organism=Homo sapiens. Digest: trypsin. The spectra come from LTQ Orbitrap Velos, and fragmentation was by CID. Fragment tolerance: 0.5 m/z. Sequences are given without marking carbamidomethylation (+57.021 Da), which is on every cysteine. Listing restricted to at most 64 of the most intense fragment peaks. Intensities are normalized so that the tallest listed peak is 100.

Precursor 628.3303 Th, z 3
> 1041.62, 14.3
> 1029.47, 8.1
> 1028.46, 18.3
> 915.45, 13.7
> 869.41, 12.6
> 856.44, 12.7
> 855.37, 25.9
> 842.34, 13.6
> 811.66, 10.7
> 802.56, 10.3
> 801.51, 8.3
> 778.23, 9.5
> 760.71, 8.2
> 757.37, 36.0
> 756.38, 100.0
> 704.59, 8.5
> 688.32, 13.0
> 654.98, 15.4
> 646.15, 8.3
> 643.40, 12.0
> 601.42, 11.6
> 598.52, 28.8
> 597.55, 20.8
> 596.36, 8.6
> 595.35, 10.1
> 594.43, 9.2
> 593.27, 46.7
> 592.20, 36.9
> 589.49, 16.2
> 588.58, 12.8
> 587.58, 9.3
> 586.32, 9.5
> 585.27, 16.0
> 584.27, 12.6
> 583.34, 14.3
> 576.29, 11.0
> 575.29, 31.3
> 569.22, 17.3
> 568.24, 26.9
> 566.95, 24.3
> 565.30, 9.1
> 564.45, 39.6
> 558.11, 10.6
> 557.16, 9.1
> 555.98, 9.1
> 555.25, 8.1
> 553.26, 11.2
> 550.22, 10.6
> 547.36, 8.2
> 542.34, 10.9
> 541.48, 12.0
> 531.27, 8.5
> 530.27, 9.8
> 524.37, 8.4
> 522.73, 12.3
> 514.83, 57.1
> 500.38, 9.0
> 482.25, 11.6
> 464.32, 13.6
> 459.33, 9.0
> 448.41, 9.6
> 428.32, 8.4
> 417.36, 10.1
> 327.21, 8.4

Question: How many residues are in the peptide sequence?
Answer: The peptide has 16 residues.

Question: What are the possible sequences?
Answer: AEQFVLLNLVYETTDK
Assignment confidence: 99%
Could also be: none in contention

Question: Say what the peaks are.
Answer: y_6 756.38, b_9++ 514.83, y_5 593.27, b_10++ 564.45, y_6 iso1 757.37, b_5 575.29, y_10++ 598.52, y_7 855.37, b_9 1028.46, y_11++ 654.98, b_8 915.45, y_4 464.32, b_6 688.32, y_7 iso1 856.44, b_5 iso1 576.29, b_14++ 811.66, y_5 iso1 594.43, y_12++ 704.59, y_7++ 428.32, b_7 801.51, b_9 iso1 1029.47